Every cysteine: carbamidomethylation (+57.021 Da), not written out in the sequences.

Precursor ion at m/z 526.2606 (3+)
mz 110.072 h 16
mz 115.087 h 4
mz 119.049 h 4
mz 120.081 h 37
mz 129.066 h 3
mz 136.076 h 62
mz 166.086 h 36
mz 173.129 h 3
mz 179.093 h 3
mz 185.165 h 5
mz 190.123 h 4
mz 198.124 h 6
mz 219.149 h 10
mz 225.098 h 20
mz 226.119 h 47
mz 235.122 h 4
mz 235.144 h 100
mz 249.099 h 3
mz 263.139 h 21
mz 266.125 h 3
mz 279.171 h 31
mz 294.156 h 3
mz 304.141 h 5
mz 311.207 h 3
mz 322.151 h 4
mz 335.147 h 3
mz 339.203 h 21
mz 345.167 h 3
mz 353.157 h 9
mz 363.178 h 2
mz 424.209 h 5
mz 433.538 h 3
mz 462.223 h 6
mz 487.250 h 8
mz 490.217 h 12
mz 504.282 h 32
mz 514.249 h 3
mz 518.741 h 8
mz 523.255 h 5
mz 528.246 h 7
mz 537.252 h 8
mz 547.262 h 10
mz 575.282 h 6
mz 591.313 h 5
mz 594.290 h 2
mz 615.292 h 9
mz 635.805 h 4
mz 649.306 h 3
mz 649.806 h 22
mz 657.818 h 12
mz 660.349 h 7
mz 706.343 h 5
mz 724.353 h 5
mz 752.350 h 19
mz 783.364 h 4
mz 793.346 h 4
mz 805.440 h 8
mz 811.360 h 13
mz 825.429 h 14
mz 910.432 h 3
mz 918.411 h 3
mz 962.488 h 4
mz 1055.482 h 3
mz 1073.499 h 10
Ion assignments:
y1 166.086
y2 279.171
y4 504.282
y7 825.429
y8 962.488
y11++ 657.818
b2 263.139
b5 615.292
b6 752.350
b9 1073.499
b9++ 537.252
b11++ 649.806
b12++ 706.343
y4-NH3 487.250
y11-NH3++ 649.306
b9-H2O 1055.482
b9-H2O++ 528.246
a2 235.144
a6 724.353
internal-PQ-CO 198.124
internal-SH 225.098
internal-PQ 226.119
internal-HQ 266.125
internal-HPS-H2O 304.141
internal-HPS 322.151
internal-SHQ-H2O 335.147
internal-PQL 339.203
internal-SHQ 353.157
internal-QHP 363.178
internal-SHQH 490.217
internal-PSHPQ 547.262
internal-PSHPQL 660.349
imm. H 110.072
imm. F 120.081
imm. Y 136.076
Leading candidate: YVSHQHPSHPQLF, probability 99%
Mods: none | Precursor mass error: +1.1 ppm | Explained intensity: 82% | Backbone bonds with an ion: 6 of 12 | Protein match: Folliculin (FLCN, Q8NFG4) | Organism: Homo sapiens | Order not fixed by the main ion series: Y1-V2, S3-Q5, P7-H9, P10-Q11

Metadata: This sample is of Homo sapiens origin. The spectra were recorded with HCD fragmentation.